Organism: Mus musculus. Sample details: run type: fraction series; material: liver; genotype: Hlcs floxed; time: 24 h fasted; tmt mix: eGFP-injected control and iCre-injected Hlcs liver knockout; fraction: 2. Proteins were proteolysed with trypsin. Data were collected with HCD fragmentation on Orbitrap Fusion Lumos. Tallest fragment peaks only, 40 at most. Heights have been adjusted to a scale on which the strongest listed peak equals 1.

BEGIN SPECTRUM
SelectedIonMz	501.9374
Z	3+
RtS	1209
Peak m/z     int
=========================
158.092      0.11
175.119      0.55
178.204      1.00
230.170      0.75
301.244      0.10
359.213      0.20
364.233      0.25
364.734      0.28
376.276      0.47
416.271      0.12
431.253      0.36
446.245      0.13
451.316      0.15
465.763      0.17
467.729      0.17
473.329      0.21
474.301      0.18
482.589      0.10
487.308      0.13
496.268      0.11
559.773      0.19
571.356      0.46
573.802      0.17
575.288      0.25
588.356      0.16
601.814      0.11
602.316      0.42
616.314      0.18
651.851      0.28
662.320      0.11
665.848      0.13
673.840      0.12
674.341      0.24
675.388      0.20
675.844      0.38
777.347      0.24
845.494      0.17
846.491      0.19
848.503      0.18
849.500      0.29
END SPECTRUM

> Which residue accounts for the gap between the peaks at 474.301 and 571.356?
Observed 97.055, residue mass 97.053, matched to proline (P).

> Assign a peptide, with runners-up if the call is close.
{"(+229.16)-ESESDRPSLVR": "99%"}

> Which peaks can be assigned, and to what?
y1	175.12
y4	474.30
y5	571.36
y6²⁺	364.23
b1	359.21
b2	446.25
b3	575.29
b4	662.32
b5	777.35
y1-NH3	158.09
intact tag	230.17

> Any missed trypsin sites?
Count: 0.

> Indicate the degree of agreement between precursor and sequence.
The computed m/z is 501.9370; the error is therefore +0.8 ppm.

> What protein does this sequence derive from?
Eukaryotic translation initiation factor 4E transporter (Eif4enif1, Q9EST3), residues 85 to 95.

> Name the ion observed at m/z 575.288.
The ion at m/z 575.288 is b3, corresponding to the first 3 residues (ESE), charge 1+.